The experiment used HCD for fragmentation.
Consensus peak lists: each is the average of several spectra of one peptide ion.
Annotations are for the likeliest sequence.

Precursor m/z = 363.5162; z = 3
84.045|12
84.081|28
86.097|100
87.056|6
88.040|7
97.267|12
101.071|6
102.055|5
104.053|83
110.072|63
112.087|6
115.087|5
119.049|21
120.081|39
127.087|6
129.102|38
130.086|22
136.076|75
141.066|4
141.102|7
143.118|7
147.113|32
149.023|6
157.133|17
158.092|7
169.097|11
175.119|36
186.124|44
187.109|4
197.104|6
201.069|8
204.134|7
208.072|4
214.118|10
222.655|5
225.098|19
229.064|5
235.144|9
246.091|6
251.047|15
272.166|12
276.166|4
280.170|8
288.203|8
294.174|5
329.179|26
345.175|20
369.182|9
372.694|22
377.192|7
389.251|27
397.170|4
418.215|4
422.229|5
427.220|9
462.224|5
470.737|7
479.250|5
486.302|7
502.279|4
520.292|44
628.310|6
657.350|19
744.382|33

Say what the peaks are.
175.12 y1, 288.20 y2, 389.25 y3, 520.29 y4, 657.35 y5, 329.18 y5²⁺, 744.38 y6, 372.69 y6²⁺, 422.23 y7²⁺, 479.25 y8²⁺, 246.09 b2, 158.09 y1-NH3, 186.12 y3-H2O²⁺, 502.28 y4-H2O, 470.74 y8-NH3²⁺, 229.06 b2-NH3, 169.10 VS-H2O internal, 187.11 VS internal, 197.10 SH-CO internal, 214.12 NV internal, 225.10 SH internal, 86.10 imm. L/I, 87.06 imm. N, 104.05 imm. M, 110.07 imm. H, 112.09 imm. R-NH3

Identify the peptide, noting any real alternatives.
1. MNVSHMTIR (0.99)

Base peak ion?
The identity of the m/z 86.097 peak is imm. L/I: the immonium ion of leucine or isoleucine.

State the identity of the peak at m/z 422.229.
The signal at m/z 422.229 is annotated y7²⁺: the last 7 residues (VSHMTIR), charge 2+.

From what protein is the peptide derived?
Uncharacterized HTH-type transcriptional regulator YgbI (ygbI, P52598), residues 29 to 37.

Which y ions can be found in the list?
y1, y2, y3, y4, y5, y6, y7 and y8.